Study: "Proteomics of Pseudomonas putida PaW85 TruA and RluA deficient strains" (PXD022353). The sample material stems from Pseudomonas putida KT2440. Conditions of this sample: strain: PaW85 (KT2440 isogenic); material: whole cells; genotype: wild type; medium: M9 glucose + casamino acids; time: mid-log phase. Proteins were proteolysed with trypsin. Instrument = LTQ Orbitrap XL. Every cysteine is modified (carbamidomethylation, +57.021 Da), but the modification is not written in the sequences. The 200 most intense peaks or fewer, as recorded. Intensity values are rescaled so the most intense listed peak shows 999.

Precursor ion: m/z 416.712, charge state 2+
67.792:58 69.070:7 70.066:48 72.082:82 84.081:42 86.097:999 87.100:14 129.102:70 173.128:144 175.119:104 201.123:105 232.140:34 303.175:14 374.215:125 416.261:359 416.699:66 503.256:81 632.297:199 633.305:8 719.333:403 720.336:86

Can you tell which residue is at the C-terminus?
That is arginine (R).

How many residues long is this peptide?
The peptide has 8 residues.

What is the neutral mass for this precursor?
831.409 Da. Working: subtract the proton mass 1.00728 from the m/z, then multiply by 2.

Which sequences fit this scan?
* ISEEAAGR (prob. 99%)

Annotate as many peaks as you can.
86.097: imm L/I | 87.100: imm L/I isotope | 173.128: a2 | 175.119: y1 | 201.123: b2 | 232.140: y2 | 303.175: y3 | 374.215: y4 | 503.256: y5 | 632.297: y6 | 633.305: y6 isotope | 719.333: y7 | 720.336: y7 isotope

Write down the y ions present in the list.
y1, y2, y3, y4, y5, y6 and y7.

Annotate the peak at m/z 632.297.
That's y6 at m/z 632.297, in other words the last 6 residues (EEAAGR), charge 1+.

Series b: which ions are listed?
b2.

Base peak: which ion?
m/z 86.097 is due to imm L/I, that is, the immonium ion of leucine or isoleucine.